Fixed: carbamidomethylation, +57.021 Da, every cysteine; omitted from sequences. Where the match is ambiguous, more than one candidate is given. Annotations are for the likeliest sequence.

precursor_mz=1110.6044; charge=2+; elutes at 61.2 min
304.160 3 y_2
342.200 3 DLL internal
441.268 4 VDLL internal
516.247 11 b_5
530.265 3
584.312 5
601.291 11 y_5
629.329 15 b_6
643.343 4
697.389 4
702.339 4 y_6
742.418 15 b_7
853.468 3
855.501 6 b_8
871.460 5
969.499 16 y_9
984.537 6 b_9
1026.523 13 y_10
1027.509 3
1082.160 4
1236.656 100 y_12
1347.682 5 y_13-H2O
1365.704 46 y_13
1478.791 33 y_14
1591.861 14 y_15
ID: LGMVDLLIEPLGPGLTPAEER (near certain, 99%)
PTMs: none
Molecular formula: C99H166N24O31S
Monoisotopic mass: 2219.1872 Da
Error: +3.2 ppm
Backbone bonds with an ion: 10 of 20
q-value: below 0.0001
Taxon: Nezara viridula

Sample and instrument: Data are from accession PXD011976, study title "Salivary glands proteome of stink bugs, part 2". The sample analysed here came from Nezara viridula. Sample details: material: salivary glands; sex and stage: mature female; extract: soluble protein extract, trypsin digest. Digestion of the proteins employed trypsin. Measurements were performed with Q Exactive Plus as the instrument.